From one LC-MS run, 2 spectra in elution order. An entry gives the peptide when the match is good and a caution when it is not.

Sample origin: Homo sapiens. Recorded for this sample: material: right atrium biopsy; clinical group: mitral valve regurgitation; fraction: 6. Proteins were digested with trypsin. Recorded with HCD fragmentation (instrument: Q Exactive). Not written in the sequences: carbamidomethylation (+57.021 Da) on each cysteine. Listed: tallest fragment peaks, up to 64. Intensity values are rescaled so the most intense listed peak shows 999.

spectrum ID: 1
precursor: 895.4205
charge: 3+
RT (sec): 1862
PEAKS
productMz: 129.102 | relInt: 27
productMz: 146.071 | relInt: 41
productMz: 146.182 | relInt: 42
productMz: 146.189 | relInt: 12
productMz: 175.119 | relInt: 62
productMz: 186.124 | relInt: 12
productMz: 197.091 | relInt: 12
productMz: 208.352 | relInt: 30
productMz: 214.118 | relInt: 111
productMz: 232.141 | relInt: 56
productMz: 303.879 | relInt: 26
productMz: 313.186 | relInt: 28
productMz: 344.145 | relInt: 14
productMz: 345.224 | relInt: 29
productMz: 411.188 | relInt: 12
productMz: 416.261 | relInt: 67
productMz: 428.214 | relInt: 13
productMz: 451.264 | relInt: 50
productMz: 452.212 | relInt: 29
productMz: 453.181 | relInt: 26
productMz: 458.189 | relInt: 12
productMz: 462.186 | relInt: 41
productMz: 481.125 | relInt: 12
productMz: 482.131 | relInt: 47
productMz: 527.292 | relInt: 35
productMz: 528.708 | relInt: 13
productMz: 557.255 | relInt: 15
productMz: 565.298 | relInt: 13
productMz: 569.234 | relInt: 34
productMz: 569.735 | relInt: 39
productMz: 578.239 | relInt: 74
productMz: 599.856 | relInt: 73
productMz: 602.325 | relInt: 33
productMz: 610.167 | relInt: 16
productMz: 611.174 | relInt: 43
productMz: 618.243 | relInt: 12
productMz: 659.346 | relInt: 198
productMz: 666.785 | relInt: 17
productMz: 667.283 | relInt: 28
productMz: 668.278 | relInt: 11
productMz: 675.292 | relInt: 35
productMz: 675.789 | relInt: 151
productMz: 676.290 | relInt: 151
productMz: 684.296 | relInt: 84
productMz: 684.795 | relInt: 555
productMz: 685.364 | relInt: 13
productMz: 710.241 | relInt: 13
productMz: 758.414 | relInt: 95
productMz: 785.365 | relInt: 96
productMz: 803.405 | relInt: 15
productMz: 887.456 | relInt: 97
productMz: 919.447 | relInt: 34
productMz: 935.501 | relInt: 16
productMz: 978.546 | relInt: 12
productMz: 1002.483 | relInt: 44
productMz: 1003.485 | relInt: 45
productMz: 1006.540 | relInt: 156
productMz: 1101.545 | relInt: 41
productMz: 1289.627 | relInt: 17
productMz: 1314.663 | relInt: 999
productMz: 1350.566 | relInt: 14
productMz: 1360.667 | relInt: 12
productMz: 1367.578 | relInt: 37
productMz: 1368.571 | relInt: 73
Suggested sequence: none found

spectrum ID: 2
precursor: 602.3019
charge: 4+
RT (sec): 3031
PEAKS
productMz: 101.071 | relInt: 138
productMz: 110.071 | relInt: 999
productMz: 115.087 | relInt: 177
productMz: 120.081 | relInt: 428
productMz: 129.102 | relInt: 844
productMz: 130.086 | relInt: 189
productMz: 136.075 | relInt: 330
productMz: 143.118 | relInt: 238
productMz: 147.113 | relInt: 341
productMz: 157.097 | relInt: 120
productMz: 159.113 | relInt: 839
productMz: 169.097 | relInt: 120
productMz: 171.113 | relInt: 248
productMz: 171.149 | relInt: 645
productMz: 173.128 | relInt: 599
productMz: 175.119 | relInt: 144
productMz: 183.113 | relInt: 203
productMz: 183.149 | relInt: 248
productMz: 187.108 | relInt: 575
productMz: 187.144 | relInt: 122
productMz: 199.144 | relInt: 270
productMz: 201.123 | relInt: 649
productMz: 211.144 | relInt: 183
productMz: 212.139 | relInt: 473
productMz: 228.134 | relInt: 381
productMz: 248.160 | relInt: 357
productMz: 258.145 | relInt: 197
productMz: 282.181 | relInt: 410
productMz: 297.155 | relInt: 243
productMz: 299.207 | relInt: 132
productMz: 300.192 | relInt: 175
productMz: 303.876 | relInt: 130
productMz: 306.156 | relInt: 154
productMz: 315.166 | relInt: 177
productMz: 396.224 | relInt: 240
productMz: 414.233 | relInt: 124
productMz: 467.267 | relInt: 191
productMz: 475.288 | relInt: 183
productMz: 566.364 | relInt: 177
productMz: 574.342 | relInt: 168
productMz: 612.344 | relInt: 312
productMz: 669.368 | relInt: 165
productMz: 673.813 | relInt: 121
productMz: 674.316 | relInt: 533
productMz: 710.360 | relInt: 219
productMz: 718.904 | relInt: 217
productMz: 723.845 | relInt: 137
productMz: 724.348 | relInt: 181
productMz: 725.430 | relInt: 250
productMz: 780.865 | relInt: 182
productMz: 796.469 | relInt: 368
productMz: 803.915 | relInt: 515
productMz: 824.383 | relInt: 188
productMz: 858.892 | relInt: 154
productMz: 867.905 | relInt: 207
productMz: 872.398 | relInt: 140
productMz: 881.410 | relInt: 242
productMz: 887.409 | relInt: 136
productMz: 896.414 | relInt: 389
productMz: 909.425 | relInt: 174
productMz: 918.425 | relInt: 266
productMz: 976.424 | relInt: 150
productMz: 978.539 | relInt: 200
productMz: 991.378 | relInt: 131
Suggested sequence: not identified